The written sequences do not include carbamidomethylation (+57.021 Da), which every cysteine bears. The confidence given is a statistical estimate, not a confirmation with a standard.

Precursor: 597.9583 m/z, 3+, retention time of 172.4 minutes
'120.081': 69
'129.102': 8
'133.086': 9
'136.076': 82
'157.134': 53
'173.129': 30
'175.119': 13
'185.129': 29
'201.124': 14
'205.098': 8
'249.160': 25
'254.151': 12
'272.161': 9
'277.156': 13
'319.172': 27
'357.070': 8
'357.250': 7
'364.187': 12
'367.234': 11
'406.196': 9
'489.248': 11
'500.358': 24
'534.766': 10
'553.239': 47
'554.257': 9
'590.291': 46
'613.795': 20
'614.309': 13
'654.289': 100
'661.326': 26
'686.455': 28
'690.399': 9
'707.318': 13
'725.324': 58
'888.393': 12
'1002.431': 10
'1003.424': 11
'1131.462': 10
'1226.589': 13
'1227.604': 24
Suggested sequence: ALSIYLENYATSM(ox)GSR
Chance of being right: 0.99
Modifications: oxidation on M13
Chemical formula: C77H122N20O27S
Error: +1.2 ppm
Bond coverage: 9 of 15
Source protein: T-complex protein 1 subunit alpha (TCP1, P17987)
Residues: 418-433
Organism: Homo sapiens
Order taken from the database: A1-L2, I4-E7, S12-M13, G14-S15
Annotation:
'120.081': 69 unknown
'129.102': 8 unknown
'133.086': 9 unknown
'136.076': 82 imm. Y
'157.134': 53 a2
'173.129': 30 internal-LS-CO
'175.119': 13 y1
'185.129': 29 b2
'201.124': 14 internal-LS
'205.098': 8 unknown
'249.160': 25 internal-IY-CO
'254.151': 12 b3-H2O
'272.161': 9 b3
'277.156': 13 internal-IY
'319.172': 27 y3
'357.070': 8 unknown
'357.250': 7 unknown
'364.187': 12 internal-SIY
'367.234': 11 b4-H2O
'406.196': 9 internal-YLE
'489.248': 11 unknown
'500.358': 24 unknown
'534.766': 10 unknown
'553.239': 47 y5
'554.257': 9 unknown
'590.291': 46 y6-CH4SO
'613.795': 20 unknown
'614.309': 13 unknown
'654.289': 100 y6
'661.326': 26 y7-CH4SO
'686.455': 28 unknown
'690.399': 9 unknown
'707.318': 13 y7-H2O
'725.324': 58 y7
'888.393': 12 y8
'1002.431': 10 y9
'1003.424': 11 unknown
'1131.462': 10 unknown
'1226.589': 13 unknown
'1227.604': 24 unknown

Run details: In terms of species, the sample is from Homo sapiens. The sample: run type: fraction series; strain: HEK293; material: cells; dose: 250 µg peptide; fraction: 03. Dissociation method: HCD.